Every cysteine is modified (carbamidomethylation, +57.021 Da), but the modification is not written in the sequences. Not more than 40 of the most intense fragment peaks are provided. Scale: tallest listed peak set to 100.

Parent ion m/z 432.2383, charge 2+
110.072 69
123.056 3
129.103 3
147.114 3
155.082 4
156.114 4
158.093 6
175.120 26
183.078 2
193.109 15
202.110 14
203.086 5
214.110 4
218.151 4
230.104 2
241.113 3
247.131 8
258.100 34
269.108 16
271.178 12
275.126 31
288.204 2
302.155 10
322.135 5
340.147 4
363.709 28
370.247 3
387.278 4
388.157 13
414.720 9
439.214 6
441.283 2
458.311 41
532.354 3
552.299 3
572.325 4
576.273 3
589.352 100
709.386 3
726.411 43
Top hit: HHMAVLR
Conf.: confident
Lower-ranked matches: none
Mods: none
Formula: C37H62N14O8S
Monoisotopic mass: 862.4596 Da
Precursor mass error: +2.9 ppm
Share of listed intensity explained: 80%
Protein: Kelch-like protein 34 (KLHL34, Q8N239)
Residues: 519-525
Taxon: Homo sapiens
Measured neutral mass: 862.462 Da
Ion assignments:
110.072 69 H immonium
123.056 3 ?
129.103 3 ?
147.114 3 ?
155.082 4 ?
156.114 4 ?
158.093 6 y_1-NH3
175.120 26 y_1
183.078 2 ?
193.109 15 ?
202.110 14 ?
203.086 5 int. MA
214.110 4 ?
218.151 4 ?
230.104 2 ?
241.113 3 int. HM-CO
247.131 8 a_2
258.100 34 ?
269.108 16 int. HM
271.178 12 y_2-NH3
275.126 31 b_2
288.204 2 y_2
302.155 10 int. MAV
322.135 5 ?
340.147 4 int. HMA
363.709 28 y_6²⁺
370.247 3 y_3-NH3
387.278 4 y_3
388.157 13 b_3-H2O
414.720 9 ?
439.214 6 int. HMAV
441.283 2 y_4-NH3
458.311 41 y_4
532.354 3 ?
552.299 3 ?
572.325 4 y_5-NH3
576.273 3 b_5
589.352 100 y_5
709.386 3 y_6-NH3
726.411 43 y_6

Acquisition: organism=Homo sapiens. The technique used to fragment the peptides was HCD.